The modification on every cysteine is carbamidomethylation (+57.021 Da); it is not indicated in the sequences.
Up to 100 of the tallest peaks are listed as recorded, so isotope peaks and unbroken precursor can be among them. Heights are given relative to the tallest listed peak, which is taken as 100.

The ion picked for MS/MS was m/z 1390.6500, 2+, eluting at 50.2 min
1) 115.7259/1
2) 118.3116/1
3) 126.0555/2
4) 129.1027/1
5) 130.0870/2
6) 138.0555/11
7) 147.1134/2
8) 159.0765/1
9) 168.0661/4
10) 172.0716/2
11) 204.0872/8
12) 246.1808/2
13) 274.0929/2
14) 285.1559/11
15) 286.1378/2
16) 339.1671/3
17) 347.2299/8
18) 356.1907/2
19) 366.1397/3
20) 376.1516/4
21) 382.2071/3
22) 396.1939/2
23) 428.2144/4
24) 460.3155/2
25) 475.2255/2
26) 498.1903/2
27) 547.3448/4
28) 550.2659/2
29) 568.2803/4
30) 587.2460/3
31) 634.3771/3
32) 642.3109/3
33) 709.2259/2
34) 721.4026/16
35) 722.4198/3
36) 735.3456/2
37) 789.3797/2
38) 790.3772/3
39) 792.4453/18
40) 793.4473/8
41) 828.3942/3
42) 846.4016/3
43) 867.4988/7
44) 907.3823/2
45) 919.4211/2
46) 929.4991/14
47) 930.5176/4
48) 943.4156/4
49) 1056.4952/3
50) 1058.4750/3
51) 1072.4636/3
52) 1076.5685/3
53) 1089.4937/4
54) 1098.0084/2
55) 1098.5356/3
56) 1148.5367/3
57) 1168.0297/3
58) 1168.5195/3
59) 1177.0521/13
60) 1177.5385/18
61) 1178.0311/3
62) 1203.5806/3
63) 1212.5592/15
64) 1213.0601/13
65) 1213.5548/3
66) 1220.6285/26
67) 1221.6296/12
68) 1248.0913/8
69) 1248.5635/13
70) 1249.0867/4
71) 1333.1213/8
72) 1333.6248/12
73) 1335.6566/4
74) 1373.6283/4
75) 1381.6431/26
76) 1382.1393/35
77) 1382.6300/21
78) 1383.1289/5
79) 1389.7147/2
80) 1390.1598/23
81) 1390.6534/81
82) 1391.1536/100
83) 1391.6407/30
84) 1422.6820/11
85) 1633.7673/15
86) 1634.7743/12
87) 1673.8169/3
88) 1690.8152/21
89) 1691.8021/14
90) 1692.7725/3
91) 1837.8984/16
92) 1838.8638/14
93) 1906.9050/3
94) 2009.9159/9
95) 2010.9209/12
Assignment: NGLAAGTGQGDFGPNSDGSFHASSSLTVK picked at isotope +1
How sure: probable
Mods: none; Molecular formula: C117H179N35O44; Theoretical neutral mass: 2778.2845 Da; Matched intensity: 51%; Backbone bonds with an ion: 25 of 28; From protein: IgG receptor FcRn large subunit p51 (FCGRT, P55899)
Peaks accounted for: precursor-NH3²⁺ M+1 1382.1393 | precursor-NH3²⁺ 1381.6431 | y12 1220.6285 | y17 1690.8152 | precursor-NH3²⁺ M+2 1382.6300 | y8 792.4453 | y7 721.4026 | y18 1837.8984 | y25²⁺ 1212.5592 | y16 1633.7673 | y9 929.4991 | y25²⁺ M+1 1213.0601 | y24²⁺ 1177.0521 | y12 M+1 1221.6296 | y20 M+1 2010.9209 | y16 M+1 1634.7743 | y28²⁺ M+1 1333.6248 | y14 1422.6820 | b3 285.1559 | y20 2009.9159 | y3 347.2299 | y26²⁺ 1248.0913 | y8 M+1 793.4473 | y28²⁺ 1333.1213 | precursor-NH3²⁺ M+3 1383.1289 | b7-NH3 568.2803 | b12 1089.4937 | y5 547.3448 | y13 1335.6566 | y10 1076.5685 | y12-NH3 1203.5806 | y24-H2O²⁺ 1168.0297 | b4-NH3 339.1671 | b12-NH3 1072.4636 | y6 634.3771 | y25²⁺ M+2 1213.5548 | y23²⁺ 1148.5367 | b8 642.3109 | y22²⁺ 1098.0084 | y1 147.1134 | y2 246.1808 | b2 172.0716 | b4 356.1907 | y18²⁺ 919.4211 | y4 460.3155 | y1-NH3 130.0870 | y1-H2O 129.1027 | int(GT) 159.0765

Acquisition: Source species: Homo sapiens. Proteins were cut into peptides with trypsin. MS/MS fragmentation: HCD.